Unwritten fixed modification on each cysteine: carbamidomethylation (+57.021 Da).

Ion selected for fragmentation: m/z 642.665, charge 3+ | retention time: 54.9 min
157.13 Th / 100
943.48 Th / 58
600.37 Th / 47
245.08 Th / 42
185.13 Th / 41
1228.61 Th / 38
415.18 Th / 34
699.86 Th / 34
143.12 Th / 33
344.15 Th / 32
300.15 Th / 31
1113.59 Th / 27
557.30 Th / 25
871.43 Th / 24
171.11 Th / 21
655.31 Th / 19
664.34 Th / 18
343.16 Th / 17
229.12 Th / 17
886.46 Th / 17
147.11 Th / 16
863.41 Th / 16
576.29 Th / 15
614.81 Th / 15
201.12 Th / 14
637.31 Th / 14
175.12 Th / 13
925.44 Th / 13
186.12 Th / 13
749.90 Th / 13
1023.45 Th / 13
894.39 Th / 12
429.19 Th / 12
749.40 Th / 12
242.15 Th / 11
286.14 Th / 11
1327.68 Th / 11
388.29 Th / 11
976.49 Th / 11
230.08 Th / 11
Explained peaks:
* 147.11 = y1 +K
* 388.29 = y3 +KI
* 600.37 = y5 +PD
* 886.46 = y8 +GND
* 943.48 = y9 +G
* 1113.59 = y11 +GL
* 557.30 = y11++
* 1228.61 = y12 +D
* 614.81 = y12++
* 1327.68 = y13 +V
* 664.34 = y13++
* 699.86 = y14++ +A
* 749.40 = y15++ +V
* 871.43 = y17++ +DE
* 185.13 = b2 +AL
* 300.15 = b3 +D
* 429.19 = b4 +E
* 157.13 = a2
* 143.12 = int VA-CO
* 171.11 = int VA
* 201.12 = int LD-CO
* 229.12 = int LD
* 230.08 = int ND
* 245.08 = int DE
* 286.14 = int AVD
* 343.16 = int AVDG
* 344.15 = int DEV
* 415.18 = int DEVA
Rank 1: ALDEVAVDGLGGNDPDKIK, firm, 99%
Mods: none
Formula: C82H136N22O31
Monoisotopic mass: 1924.9742 Da
Matched intensity: 83%
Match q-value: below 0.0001
From protein: Microtubule-actin cross-linking factor 1 (A0A7M7Q4I4)
Protein's organism: Nasonia vitripennis
Measured neutral mass: 1924.973 Da

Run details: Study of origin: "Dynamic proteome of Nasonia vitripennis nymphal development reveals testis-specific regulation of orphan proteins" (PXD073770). Sample origin: Nasonia vitripennis. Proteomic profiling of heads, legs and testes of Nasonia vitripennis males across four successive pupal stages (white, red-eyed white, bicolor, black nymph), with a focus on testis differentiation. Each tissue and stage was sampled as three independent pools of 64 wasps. The enzyme used for digestion was trypsin. Which instrument? Q Exactive HF.